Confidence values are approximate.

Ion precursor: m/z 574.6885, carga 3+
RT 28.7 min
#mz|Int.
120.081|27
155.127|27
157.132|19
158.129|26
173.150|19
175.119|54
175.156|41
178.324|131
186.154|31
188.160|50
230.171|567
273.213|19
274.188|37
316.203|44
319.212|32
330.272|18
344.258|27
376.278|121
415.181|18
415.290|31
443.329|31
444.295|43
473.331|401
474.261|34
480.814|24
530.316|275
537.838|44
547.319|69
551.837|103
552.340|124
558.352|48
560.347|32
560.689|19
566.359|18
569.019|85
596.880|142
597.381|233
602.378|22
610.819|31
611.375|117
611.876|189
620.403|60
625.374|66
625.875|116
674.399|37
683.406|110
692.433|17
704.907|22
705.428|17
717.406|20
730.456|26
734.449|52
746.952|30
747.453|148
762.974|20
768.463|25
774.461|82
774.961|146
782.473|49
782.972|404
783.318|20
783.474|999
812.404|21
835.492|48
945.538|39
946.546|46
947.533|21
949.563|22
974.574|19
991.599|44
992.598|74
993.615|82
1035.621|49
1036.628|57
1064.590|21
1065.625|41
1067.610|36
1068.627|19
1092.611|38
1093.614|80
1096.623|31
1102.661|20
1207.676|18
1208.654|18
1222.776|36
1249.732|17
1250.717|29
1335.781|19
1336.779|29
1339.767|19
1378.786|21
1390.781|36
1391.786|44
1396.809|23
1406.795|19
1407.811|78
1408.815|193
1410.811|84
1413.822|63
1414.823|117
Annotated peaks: 120.081 -> imm(F); 230.171 -> cleaved tag; 330.272 -> a1; 376.278 -> y1; 415.290 -> b2; 444.295 -> b4++; 473.331 -> y2; 530.316 -> b3; 551.837 -> b6++; 552.340 -> b6++ 13C; 569.019 -> precursor-NH3+++; 596.880 -> y6++; 620.403 -> y3; 625.374 -> b7++; 674.399 -> y8-NH3++; 734.449 -> y4; 835.492 -> y5; 1102.661 -> b6; 1249.732 -> b7
Proposed peptide: K(tmt)GDK(tmt)TNFPK(tmt)
Chance of being right: 0.65
Next best: (tmt)-KGDK(tmt)TNFPK(tmt), 0.30

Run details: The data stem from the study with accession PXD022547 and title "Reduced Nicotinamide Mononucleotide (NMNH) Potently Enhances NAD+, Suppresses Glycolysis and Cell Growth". The sample was sourced from Homo sapiens. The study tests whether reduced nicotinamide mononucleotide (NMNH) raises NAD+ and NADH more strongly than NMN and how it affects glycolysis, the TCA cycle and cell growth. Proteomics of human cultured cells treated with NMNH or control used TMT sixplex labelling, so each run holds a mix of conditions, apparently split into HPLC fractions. Sample details: material: cultured cells. Enzyme: trypsin. These are HCD spectra acquired on Orbitrap Fusion Lumos.